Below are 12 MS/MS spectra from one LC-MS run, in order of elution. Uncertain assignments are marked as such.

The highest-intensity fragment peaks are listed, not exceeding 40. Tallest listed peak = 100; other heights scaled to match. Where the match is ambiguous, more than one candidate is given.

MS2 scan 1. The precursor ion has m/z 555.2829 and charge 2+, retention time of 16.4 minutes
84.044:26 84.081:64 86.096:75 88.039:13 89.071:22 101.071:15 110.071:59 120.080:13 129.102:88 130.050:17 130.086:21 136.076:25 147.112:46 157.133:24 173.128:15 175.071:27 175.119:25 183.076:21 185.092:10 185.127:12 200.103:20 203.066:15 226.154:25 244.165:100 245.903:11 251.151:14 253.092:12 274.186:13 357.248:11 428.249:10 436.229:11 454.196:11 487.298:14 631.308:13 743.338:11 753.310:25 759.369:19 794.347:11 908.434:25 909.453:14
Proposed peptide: DSDGQHLLPK (very likely, 90%)
Mods: none | Elemental formula: C47H76N14O17 | Monoisotopic mass: 1108.5513 Da | Intensity explained: 62% | Source protein: 6-phosphogluconate dehydrogenase, decarboxylating (PGD, A0A8C0NZ22)
Ion assignments:
84.044 26 Q-NH3 immonium
84.081 64 K-NH3 immonium
86.096 75 L/I immonium
88.039 13 a1
89.071 22 n/a
101.071 15 Q immonium
110.071 59 H immonium
120.080 13 n/a
129.102 88 y1-H2O
130.050 17 n/a
130.086 21 y1-NH3
136.076 25 n/a
147.112 46 y1
157.133 24 n/a
173.128 15 n/a
175.071 27 a2
175.119 25 n/a
183.076 21 n/a
185.092 10 n/a
185.127 12 n/a
200.103 20 n/a
203.066 15 b2
226.154 25 y2-H2O
244.165 100 y2
245.903 11 n/a
251.151 14 n/a
253.092 12 n/a
274.186 13 n/a
357.248 11 y3
428.249 10 n/a
436.229 11 GQHL internal
454.196 11 n/a
487.298 14 n/a
631.308 13 n/a
743.338 11 n/a
753.310 25 b7
759.369 19 n/a
794.347 11 n/a
908.434 25 n/a
909.453 14 n/a

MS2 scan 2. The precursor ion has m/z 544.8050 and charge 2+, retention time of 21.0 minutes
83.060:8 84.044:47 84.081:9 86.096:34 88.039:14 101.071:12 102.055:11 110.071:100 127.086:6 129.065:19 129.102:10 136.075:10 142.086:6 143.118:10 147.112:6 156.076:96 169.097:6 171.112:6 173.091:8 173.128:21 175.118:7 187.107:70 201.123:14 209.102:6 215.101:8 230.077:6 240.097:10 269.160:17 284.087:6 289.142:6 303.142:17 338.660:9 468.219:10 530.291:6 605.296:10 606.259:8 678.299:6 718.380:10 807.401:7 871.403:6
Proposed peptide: VASILATGSNR (very likely, 90%)
Mods: none | Elemental formula: C45H81N15O16 | Monoisotopic mass: 1087.5986 Da | Intensity explained: 11% | Source protein: Growth hormone inducible transmembrane protein (GHITM, A0A8C0M0G3)
Ion assignments:
83.060 8 n/a
84.044 47 n/a
84.081 9 n/a
86.096 34 L/I immonium
88.039 14 n/a
101.071 12 n/a
102.055 11 n/a
110.071 100 n/a
127.086 6 n/a
129.065 19 n/a
129.102 10 n/a
136.075 10 n/a
142.086 6 n/a
143.118 10 a2
147.112 6 n/a
156.076 96 n/a
169.097 6 n/a
171.112 6 b2
173.091 8 n/a
173.128 21 n/a
175.118 7 y1
187.107 70 n/a
201.123 14 n/a
209.102 6 n/a
215.101 8 n/a
230.077 6 n/a
240.097 10 n/a
269.160 17 n/a
284.087 6 n/a
289.142 6 n/a
303.142 17 n/a
338.660 9 n/a
468.219 10 n/a
530.291 6 n/a
605.296 10 y6
606.259 8 n/a
678.299 6 n/a
718.380 10 y7
807.401 7 n/a
871.403 6 n/a

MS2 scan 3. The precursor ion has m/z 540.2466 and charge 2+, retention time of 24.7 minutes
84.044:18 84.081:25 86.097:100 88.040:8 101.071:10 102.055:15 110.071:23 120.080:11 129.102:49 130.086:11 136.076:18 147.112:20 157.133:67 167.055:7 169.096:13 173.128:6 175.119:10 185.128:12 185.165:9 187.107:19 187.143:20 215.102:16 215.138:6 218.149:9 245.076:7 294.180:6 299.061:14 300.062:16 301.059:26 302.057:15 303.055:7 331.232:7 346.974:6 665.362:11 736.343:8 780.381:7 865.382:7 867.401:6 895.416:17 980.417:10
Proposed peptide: VDEC[+45.9877]QQLAK (very likely, 90%)
Source protein: Plectin (PLEC, A0A8I3N0L9)
Ion assignments:
84.044 18 E-H2O immonium
84.081 25 K-NH3 immonium
86.097 100 L/I immonium
88.040 8 D immonium
101.071 10 Q immonium
102.055 15 E immonium
110.071 23 n/a
120.080 11 n/a
129.102 49 y1-H2O
130.086 11 y1-NH3
136.076 18 n/a
147.112 20 y1
157.133 67 n/a
167.055 7 n/a
169.096 13 n/a
173.128 6 n/a
175.119 10 n/a
185.128 12 n/a
185.165 9 n/a
187.107 19 a2
187.143 20 n/a
215.102 16 b2
215.138 6 n/a
218.149 9 y2
245.076 7 n/a
294.180 6 y5++
299.061 14 n/a
300.062 16 n/a
301.059 26 n/a
302.057 15 n/a
303.055 7 n/a
331.232 7 y3
346.974 6 n/a
665.362 11 n/a
736.343 8 y6
780.381 7 n/a
865.382 7 y7
867.401 6 n/a
895.416 17 n/a
980.417 10 y8

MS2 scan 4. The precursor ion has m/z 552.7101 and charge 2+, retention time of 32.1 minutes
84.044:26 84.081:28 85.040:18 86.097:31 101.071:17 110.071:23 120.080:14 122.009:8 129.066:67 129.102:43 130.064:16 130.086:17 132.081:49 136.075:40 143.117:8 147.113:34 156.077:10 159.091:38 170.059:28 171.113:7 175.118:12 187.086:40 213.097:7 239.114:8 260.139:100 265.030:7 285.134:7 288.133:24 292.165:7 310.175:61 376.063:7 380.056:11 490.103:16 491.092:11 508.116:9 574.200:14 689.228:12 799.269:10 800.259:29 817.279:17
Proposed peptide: TWQDC[+45.9877]DYK (very likely, 90%)
Ion assignments:
84.044 26 Q-NH3 immonium
84.081 28 K-NH3 immonium
85.040 18 n/a
86.097 31 n/a
101.071 17 Q immonium
110.071 23 n/a
120.080 14 n/a
122.009 8 n/a
129.066 67 n/a
129.102 43 y1-H2O
130.064 16 n/a
130.086 17 y1-NH3
132.081 49 n/a
136.075 40 Y immonium
143.117 8 n/a
147.113 34 y1
156.077 10 n/a
159.091 38 W immonium
170.059 28 n/a
171.113 7 n/a
175.118 12 n/a
187.086 40 n/a
213.097 7 n/a
239.114 8 n/a
260.139 100 a2
265.030 7 DC[+45.9877] internal
285.134 7 n/a
288.133 24 b2
292.165 7 y2-H2O
310.175 61 y2
376.063 7 n/a
380.056 11 DC[+45.9877]D internal
490.103 16 n/a
491.092 11 n/a
508.116 9 QDC[+45.9877]D internal
574.200 14 y4
689.228 12 y5
799.269 10 y6-H2O
800.259 29 y6-NH3
817.279 17 y6

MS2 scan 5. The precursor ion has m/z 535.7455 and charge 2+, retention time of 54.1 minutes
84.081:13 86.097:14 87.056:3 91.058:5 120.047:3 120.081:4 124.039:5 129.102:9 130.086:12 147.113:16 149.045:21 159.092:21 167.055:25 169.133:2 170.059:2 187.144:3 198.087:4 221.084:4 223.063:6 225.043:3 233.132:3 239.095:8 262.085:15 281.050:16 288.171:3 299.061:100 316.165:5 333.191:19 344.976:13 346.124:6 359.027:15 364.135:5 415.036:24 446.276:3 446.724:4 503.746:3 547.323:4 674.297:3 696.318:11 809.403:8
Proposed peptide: GGM[+15.9949]LC[+45.9877]TLWK (very likely, 90%)
Source protein: mitogen-activated protein kinase kinase kinase (MAP3K5, A0A8C0RVK6)
Ion assignments:
84.081 13 K-NH3 immonium
86.097 14 L/I immonium
87.056 3 a2
91.058 5 n/a
120.047 3 n/a
120.081 4 n/a
124.039 5 n/a
129.102 9 y1-H2O
130.086 12 y1-NH3
147.113 16 y1
149.045 21 n/a
159.092 21 W immonium
167.055 25 n/a
169.133 2 n/a
170.059 2 n/a
187.144 3 n/a
198.087 4 b3-CH4SO
221.084 4 n/a
223.063 6 n/a
225.043 3 n/a
233.132 3 n/a
239.095 8 n/a
262.085 15 b3
281.050 16 n/a
288.171 3 n/a
299.061 100 n/a
316.165 5 y2-NH3
333.191 19 y2
344.976 13 n/a
346.124 6 LC[+45.9877]T-H2O internal
359.027 15 n/a
364.135 5 LC[+45.9877]T internal
415.036 24 n/a
446.276 3 y3
446.724 4 n/a
503.746 3 prec-CH4SO++
547.323 4 y4
674.297 3 b7-CH4SO
696.318 11 y5
809.403 8 y6

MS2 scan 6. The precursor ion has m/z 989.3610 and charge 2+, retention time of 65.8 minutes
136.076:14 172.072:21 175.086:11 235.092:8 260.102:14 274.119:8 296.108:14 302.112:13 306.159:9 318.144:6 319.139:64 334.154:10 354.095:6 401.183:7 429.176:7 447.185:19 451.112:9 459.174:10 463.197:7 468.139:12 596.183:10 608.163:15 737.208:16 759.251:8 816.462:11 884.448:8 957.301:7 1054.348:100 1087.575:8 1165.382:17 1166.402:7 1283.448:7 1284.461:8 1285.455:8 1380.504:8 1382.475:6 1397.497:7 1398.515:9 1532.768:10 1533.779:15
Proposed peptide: NGFC[+45.9877]LNTQPGYEC[+45.9877]YC[+45.9877]K (very likely, 90%)
Ion assignments:
136.076 14 Y immonium
172.072 21 b2
175.086 11 n/a
235.092 8 n/a
260.102 14 n/a
274.119 8 n/a
296.108 14 y2
302.112 13 b3-NH3
306.159 9 n/a
318.144 6 PGY internal
319.139 64 b3
334.154 10 n/a
354.095 6 GFC[+45.9877] internal
401.183 7 n/a
429.176 7 n/a
447.185 19 PGYE internal
451.112 9 b4-NH3
459.174 10 y3
463.197 7 n/a
468.139 12 b4
596.183 10 PGYEC[+45.9877] internal
608.163 15 y4
737.208 16 y5
759.251 8 PGYEC[+45.9877]Y internal
816.462 11 n/a
884.448 8 n/a
957.301 7 y7
1054.348 100 y8
1087.575 8 n/a
1165.382 17 y9-NH3
1166.402 7 n/a
1283.448 7 y10
1284.461 8 y10 M+1
1285.455 8 y10 M+2
1380.504 8 n/a
1382.475 6 n/a
1397.497 7 y11
1398.515 9 n/a
1532.768 10 n/a
1533.779 15 n/a

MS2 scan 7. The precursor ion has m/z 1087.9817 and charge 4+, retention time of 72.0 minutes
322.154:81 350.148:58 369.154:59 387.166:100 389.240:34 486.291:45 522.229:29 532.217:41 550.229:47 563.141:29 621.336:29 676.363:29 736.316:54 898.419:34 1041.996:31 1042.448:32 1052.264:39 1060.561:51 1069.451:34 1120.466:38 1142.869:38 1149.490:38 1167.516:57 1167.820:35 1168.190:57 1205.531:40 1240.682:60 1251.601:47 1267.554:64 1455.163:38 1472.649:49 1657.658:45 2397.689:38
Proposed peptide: EAWYWLGLEEETDEEEEKEQDEDDYKNEDLSILEK (toss-up, 60%)
Ion assignments:
322.154 81 n/a
350.148 58 n/a
369.154 59 b3-H2O
387.166 100 b3
389.240 34 y3
486.291 45 n/a
522.229 29 n/a
532.217 41 b4-H2O
550.229 47 b4
563.141 29 n/a
621.336 29 n/a
676.363 29 y11++
736.316 54 b5
898.419 34 n/a
1041.996 31 n/a
1042.448 32 n/a
1052.264 39 n/a
1060.561 51 y9
1069.451 34 n/a
1120.466 38 n/a
1142.869 38 n/a
1149.490 38 n/a
1167.516 57 y29+++
1167.820 35 n/a
1168.190 57 n/a
1205.531 40 n/a
1240.682 60 n/a
1251.601 47 n/a
1267.554 64 n/a
1455.163 38 n/a
1472.649 49 n/a
1657.658 45 n/a
2397.689 38 n/a

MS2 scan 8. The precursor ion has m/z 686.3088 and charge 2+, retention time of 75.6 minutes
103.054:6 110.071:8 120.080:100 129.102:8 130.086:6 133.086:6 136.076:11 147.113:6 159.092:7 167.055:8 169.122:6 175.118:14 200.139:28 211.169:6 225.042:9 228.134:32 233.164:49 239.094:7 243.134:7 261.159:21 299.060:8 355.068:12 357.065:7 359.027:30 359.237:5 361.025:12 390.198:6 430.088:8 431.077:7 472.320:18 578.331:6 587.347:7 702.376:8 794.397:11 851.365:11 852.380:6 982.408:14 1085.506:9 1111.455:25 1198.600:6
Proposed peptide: FLEMC[+45.9877]DDLLAR (very likely, 90%)
Source protein: Heat shock 70 kDa protein 4 (HSPA4, Q2TFN9)
Ion assignments:
103.054 6 n/a
110.071 8 n/a
120.080 100 F immonium
129.102 8 n/a
130.086 6 n/a
133.086 6 n/a
136.076 11 n/a
147.113 6 n/a
159.092 7 n/a
167.055 8 n/a
169.122 6 n/a
175.118 14 y1
200.139 28 n/a
211.169 6 n/a
225.042 9 n/a
228.134 32 n/a
233.164 49 a2
239.094 7 n/a
243.134 7 LE internal
261.159 21 b2
299.060 8 n/a
355.068 12 n/a
357.065 7 n/a
359.027 30 n/a
359.237 5 y3
361.025 12 n/a
390.198 6 b3
430.088 8 n/a
431.077 7 n/a
472.320 18 y4
578.331 6 n/a
587.347 7 y5
702.376 8 y6
794.397 11 n/a
851.365 11 y7
852.380 6 n/a
982.408 14 y8
1085.506 9 n/a
1111.455 25 y9
1198.600 6 n/a

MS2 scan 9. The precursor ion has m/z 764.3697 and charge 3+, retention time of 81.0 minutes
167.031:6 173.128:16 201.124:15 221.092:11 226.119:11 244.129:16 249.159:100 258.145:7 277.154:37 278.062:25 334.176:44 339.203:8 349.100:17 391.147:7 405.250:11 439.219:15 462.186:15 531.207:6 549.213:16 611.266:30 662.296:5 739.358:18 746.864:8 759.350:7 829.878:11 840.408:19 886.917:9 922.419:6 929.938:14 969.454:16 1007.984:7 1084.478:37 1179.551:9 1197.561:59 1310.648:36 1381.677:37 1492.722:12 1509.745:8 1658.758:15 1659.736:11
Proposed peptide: LYGVSLC[+45.9877]QAILDETKGDYEK (very likely, 90%)
Ion assignments:
167.031 6 n/a
173.128 16 SL-CO internal
201.124 15 SL internal
221.092 11 YG internal
226.119 11 GVS-H2O internal
244.129 16 GVS internal
249.159 100 a2
258.145 7 y2-H2O
277.154 37 b2
278.062 25 C[+45.9877]Q internal
334.176 44 b3
339.203 8 n/a
349.100 17 C[+45.9877]QA internal
391.147 7 LC[+45.9877]Q internal
405.250 11 n/a
439.219 15 y3
462.186 15 LC[+45.9877]QA internal
531.207 6 n/a
549.213 16 n/a
611.266 30 y5
662.296 5 n/a
739.358 18 y6
746.864 8 y13-NH3++
759.350 7 n/a
829.878 11 y14++
840.408 19 y7
886.917 9 n/a
922.419 6 n/a
929.938 14 y16++
969.454 16 y8
1007.984 7 y18++
1084.478 37 y9
1179.551 9 y10-H2O
1197.561 59 y10
1310.648 36 y11
1381.677 37 y12
1492.722 12 y13-NH3
1509.745 8 y13
1658.758 15 y14
1659.736 11 n/a

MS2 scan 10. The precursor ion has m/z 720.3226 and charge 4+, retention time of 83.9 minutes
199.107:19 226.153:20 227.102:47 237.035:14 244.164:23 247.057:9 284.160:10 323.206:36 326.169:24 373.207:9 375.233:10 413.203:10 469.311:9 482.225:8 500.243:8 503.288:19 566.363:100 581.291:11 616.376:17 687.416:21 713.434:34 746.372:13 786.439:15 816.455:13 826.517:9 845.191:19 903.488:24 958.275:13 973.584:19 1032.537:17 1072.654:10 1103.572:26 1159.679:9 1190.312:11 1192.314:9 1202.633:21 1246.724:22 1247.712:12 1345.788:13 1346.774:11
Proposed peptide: DC[+45.9877]GC[+45.9877]KPC[+45.9877]IC[+45.9877]TVPEVSSVFIFPPKPK (very likely, 90%)
Ion assignments:
199.107 19 PE-CO internal
226.153 20 y2-H2O
227.102 47 PE internal
237.035 14 a2
244.164 23 y2
247.057 9 PC[+45.9877] internal
284.160 10 n/a
323.206 36 PPK internal
326.169 24 VPE internal
373.207 9 n/a
375.233 10 n/a
413.203 10 PEVS internal
469.311 9 y4
482.225 8 n/a
500.243 8 n/a
503.288 19 n/a
566.363 100 y5
581.291 11 n/a
616.376 17 n/a
687.416 21 n/a
713.434 34 y6
746.372 13 n/a
786.439 15 y14++
816.455 13 n/a
826.517 9 y7
845.191 19 b7
903.488 24 n/a
958.275 13 b8
973.584 19 y8
1032.537 17 n/a
1072.654 10 y9
1103.572 26 n/a
1159.679 9 y10
1190.312 11 b10-H2O
1192.314 9 n/a
1202.633 21 n/a
1246.724 22 y11
1247.712 12 n/a
1345.788 13 y12
1346.774 11 n/a
Apparently also in the isolation window: TTVAYVINEASQGQLVVAESEALQSLR [z=4] - b4 = 373.207; y3 = 375.233; y4 = 503.288; y5 = 616.376; y6 = 687.416; y7 = 816.455; y8 = 903.488; y10 = 1103.572; y11 = 1202.633

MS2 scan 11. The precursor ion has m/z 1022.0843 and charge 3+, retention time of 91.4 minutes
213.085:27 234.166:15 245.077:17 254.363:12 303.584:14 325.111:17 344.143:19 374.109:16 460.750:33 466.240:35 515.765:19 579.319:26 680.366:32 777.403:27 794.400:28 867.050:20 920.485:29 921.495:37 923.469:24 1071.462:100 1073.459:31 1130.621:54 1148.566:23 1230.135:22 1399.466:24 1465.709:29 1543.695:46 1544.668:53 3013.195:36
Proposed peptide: DIDEC[+45.9877]ESGIHNC[+45.9877]LPDFIC[+45.9877]QNTLGSFR (toss-up, 60%)
Ion assignments:
213.085 27 n/a
234.166 15 n/a
245.077 17 n/a
254.363 12 n/a
303.584 14 n/a
325.111 17 n/a
344.143 19 b3
374.109 16 n/a
460.750 33 n/a
466.240 35 y4
515.765 19 n/a
579.319 26 y5
680.366 32 y6
777.403 27 n/a
794.400 28 n/a
867.050 20 n/a
920.485 29 n/a
921.495 37 n/a
923.469 24 n/a
1071.462 100 y9
1073.459 31 n/a
1130.621 54 n/a
1148.566 23 n/a
1230.135 22 n/a
1399.466 24 n/a
1465.709 29 n/a
1543.695 46 y13
1544.668 53 n/a
3013.195 36 n/a

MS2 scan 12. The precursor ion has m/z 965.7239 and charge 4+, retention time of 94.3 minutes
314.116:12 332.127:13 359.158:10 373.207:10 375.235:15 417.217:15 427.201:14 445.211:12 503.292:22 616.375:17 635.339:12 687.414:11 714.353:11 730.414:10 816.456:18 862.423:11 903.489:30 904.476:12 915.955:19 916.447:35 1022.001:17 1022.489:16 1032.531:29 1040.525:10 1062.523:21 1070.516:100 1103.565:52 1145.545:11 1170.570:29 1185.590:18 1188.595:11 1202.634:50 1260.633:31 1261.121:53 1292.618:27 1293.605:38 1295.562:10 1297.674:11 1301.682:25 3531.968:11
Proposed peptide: GTEAVGSTFLEAIPM[+15.9949]SLPPDVEFNRPFLC[+45.9877]ILYDR (toss-up, 60%)
Ion assignments:
314.116 12 PM[+15.9949]S-H2O internal
332.127 13 PM[+15.9949]S internal
359.158 10 b4
373.207 10 n/a
375.235 15 n/a
417.217 15 n/a
427.201 14 n/a
445.211 12 IPM[+15.9949]S internal
503.292 22 n/a
616.375 17 n/a
635.339 12 n/a
687.414 11 n/a
714.353 11 n/a
730.414 10 n/a
816.456 18 n/a
862.423 11 n/a
903.489 30 n/a
904.476 12 n/a
915.955 19 y14++
916.447 35 n/a
1022.001 17 y16++
1022.489 16 n/a
1032.531 29 n/a
1040.525 10 n/a
1062.523 21 n/a
1070.516 100 y17++
1103.565 52 n/a
1145.545 11 b12-H2O
1170.570 29 y19++
1185.590 18 y9
1188.595 11 n/a
1202.634 50 n/a
1260.633 31 n/a
1261.121 53 n/a
1292.618 27 y21++
1293.605 38 n/a
1295.562 10 n/a
1297.674 11 n/a
1301.682 25 n/a
3531.968 11 n/a

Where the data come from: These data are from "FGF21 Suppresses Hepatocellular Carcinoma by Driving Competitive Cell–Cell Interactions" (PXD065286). The sample originates from Canis lupus familiaris. Recorded for this sample: strain: MDCK; material: cells; genotype: FLAG-tagged ASK1 stable expression with tetracycline-inducible Scrib shRNA; extract: biotin switch, anti-FLAG immunoprecipitation of ASK1, trypsin digest. enzyme=trypsin. Spectra from Q Exactive.